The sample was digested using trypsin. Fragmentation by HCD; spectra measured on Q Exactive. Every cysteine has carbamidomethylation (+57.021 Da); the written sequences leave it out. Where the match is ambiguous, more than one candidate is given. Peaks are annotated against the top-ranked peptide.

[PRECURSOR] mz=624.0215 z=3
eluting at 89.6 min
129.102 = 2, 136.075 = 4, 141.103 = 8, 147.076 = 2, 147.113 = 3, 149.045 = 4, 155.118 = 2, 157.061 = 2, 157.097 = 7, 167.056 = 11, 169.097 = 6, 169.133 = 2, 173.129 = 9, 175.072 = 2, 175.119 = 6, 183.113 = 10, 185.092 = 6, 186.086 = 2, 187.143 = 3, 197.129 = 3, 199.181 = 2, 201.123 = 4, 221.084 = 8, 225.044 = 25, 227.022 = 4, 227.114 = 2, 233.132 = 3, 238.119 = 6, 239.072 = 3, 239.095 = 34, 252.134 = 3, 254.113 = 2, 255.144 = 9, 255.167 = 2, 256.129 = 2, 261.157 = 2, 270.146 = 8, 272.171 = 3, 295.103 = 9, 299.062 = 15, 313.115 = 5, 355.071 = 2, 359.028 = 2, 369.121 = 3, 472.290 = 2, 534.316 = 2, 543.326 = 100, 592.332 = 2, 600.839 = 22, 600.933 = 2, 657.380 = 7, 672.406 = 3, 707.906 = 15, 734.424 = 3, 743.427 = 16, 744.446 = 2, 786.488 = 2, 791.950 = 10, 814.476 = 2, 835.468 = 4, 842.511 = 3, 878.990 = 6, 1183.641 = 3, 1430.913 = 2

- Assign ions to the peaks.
  141.103 int. PA-CO; 147.076 int. SS-CO; 157.061 int. SS-H2O; 157.097 int. SP-CO; 169.097 int. PA; 173.129 a2; 175.072 int. SS; 175.119 y1; 183.113 b2-H2O; 185.092 int. SP; 201.123 b2; 238.119 int. SPA-H2O; 255.144 y2-NH3; 256.129 int. SPA; 270.146 b3-H2O; 272.171 y2; 472.290 y4; 534.316 y10-H2O++; 543.326 y10++; 592.332 y11-NH3++; 600.839 y11++; 657.380 y12++; 672.406 y6; 707.906 y13++; 734.424 y14-H2O++; 791.950 y15++; 835.468 y16++; 842.511 y8; 878.990 y17++; 1183.641 y11-NH3

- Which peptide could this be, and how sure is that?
  LSSPATLN[Deamidated]SRVATVSLPR - 99%

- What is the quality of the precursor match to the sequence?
  The deviation from the calculated m/z of 624.0179 is +5.7 ppm.

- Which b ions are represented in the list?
  b2.